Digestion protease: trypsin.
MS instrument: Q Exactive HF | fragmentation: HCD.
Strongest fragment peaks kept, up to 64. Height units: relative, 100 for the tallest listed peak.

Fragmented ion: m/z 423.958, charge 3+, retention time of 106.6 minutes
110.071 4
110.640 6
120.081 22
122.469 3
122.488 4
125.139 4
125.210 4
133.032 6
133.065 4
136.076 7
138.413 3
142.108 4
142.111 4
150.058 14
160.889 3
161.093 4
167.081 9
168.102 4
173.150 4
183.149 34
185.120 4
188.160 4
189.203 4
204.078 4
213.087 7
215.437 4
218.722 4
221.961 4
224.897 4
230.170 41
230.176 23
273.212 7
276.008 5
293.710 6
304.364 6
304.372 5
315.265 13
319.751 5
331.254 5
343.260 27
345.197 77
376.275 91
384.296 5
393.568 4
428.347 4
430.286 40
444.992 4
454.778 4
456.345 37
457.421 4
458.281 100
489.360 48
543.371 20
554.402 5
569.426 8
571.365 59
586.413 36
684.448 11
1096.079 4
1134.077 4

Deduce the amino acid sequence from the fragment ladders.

Since the precursor at m/z 423.958 has charge 3+, its neutral mass is 1268.852 Da.

Start at 19.018 (water plus a proton) and follow the y series from the C-terminus:
y1 376.275: +357.257 = K(+229.16)
y2 489.360: +113.085 = L/I
y3 586.413: +97.053 = P
From the final y ion to the full peptide (MH+): 683.45 = a stretch of undetermined residues

b series (read from the N-terminus; start 1.007, a proton):
b1 345.197: +344.190 = D with the terminal +229.16
b2 458.281: +113.084 = L/I
b3 571.365: +113.084 = L/I
b4 684.448: +113.083 = L/I
Remainder from the last b ion to MH+ minus water: 567.40 = a stretch of undetermined residues

Matched peptide: [TMT6plex]-DLLLPIK[TMT6plex]. Calculated mass: 1268.847 Da. Caveat: nothing in these steps tells L from I.

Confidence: 0.95
Marked peaks: 230.17 (whole tag) | 293.71 (y3^2) | 345.20 (b1) | 376.28 (y1) | 430.29 (a2) | 458.28 (b2) | 489.36 (y2) | 543.37 (a3) | 571.37 (b3) | 586.41 (y3) | 684.45 (b4)